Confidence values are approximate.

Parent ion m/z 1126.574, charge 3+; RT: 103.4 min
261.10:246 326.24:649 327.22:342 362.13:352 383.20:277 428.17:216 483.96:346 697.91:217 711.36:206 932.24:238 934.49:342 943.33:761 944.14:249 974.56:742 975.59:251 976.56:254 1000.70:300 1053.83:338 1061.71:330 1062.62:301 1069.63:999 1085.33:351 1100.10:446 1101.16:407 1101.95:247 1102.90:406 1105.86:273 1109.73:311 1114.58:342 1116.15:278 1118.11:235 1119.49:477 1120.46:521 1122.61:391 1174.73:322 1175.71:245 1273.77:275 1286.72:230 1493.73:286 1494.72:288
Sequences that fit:
1. RDPYFGFSVPVEVPGVETQVLSPVETWTNK [very likely, 90%]
PTMs: none
Elemental formula: C156H233N37O47
Calculated mass: 3376.6980 Da
Intensity explained: 40%
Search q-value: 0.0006
Protein: Phosphoenolpyruvate carboxykinase (ATP) (pckA, A9W382)
Protein positions: 469-498
Observed mass: 3376.700 Da
Assigned peaks: 261.10 [y2]; 362.13 [y3]; 697.91 [b12++]; 943.33 [y17++]; 974.56 [y8]; 975.59 [y8 isotope]; 1061.71 [y9]; 1069.63 [b9]; 1102.90 [b20++]; 1174.73 [y10]; 1175.71 [y10 isotope]; 1273.77 [y11]; 1493.73 [b13]; 1494.72 [b13 isotope]

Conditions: The sample was obtained from Methylorubrum extorquens PA1. Recorded for this sample: strain: PA1; material: bacterial cells; setting: in planta (Arabidopsis thaliana phyllosphere). Enzyme used for proteolysis: trypsin. Spectra from Orbitrap Fusion, fragmentation method HCD. Fragment tolerance: 0.5 m/z.